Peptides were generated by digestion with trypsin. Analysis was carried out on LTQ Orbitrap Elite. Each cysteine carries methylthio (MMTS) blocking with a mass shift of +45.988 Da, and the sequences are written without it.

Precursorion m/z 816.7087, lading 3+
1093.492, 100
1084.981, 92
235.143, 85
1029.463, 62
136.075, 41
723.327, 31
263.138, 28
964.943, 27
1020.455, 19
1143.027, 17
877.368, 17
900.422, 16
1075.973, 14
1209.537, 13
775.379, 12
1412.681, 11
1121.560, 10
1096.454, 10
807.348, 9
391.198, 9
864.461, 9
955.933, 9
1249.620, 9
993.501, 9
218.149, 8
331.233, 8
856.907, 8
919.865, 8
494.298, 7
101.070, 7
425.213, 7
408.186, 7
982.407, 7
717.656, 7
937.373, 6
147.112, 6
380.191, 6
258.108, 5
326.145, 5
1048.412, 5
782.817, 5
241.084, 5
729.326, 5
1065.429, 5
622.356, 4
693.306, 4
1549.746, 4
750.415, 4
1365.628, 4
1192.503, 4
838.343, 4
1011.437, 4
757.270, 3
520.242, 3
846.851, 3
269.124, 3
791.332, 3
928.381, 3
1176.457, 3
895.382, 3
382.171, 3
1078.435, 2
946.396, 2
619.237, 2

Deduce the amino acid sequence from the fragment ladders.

Neutral mass 2447.104 Da (precursor m/z 816.7087, 3+).

In the y series, reading runs from the C-terminus and begins at water plus a proton (19.018):
y1 147.112: +128.094 = K
y2 218.149: +71.037 = A
y3 331.233: +113.084 = L/I
y4 494.298: +163.065 = Y
y5 622.356: +128.058 = Q
y6 750.415: +128.059 = Q
y7 864.461: +114.046 = N
y8 993.501: +129.040 = E
y9 1121.560: +128.059 = Q
y10 1249.620: +128.060 = Q
y11 1412.681: +163.061 = Y
y12 1549.746: +137.065 = H
Step from the last y ion to MH+: 898.37 = residues left unassigned

b-ion series, N-terminus onward, starting at 1.007 (a proton):
b2 263.138: +262.131 = possibly V + Y
b3 391.198: +128.060 = Q
b4 520.242: +129.044 = E

Between the cleavages of b 520.242 and y 1549.746, by the precursor mass: 379.13 = residues left unassigned

These singly charged ions give only part of the sequence: [gap 262.131]QE[gap 379.13]HYQQENQQYLAK. Leu and Ile weigh the same, so both are written L.

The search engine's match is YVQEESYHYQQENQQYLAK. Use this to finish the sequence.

262.131 Da is YV, whose residues add up to 262.132.
379.13 Da is ESY, whose residues add up to 379.138.
Calculated mass 2447.103 Da; observed 2447.104 Da.

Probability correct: 99%
Peak identities:
- 101.070: imm(Q)
- 136.075: imm(Y)
- 147.112: y1
- 218.149: y2
- 235.143: a2
- 258.108: internal QE
- 263.138: b2
- 331.233: y3
- 391.198: b3
- 494.298: y4
- 520.242: b4
- 622.356: y5
- 750.415: y6
- 775.379: y12++
- 856.907: y13++
- 864.461: y7
- 900.422: y14++
- 955.933: y15-H2O++
- 964.943: y15++
- 993.501: y8
- 1020.455: y16-H2O++
- 1029.463: y16++
- 1084.981: y17-NH3++
- 1093.492: y17++
- 1121.560: y9
- 1143.027: y18++
- 1249.620: y10
- 1412.681: y11
- 1549.746: y12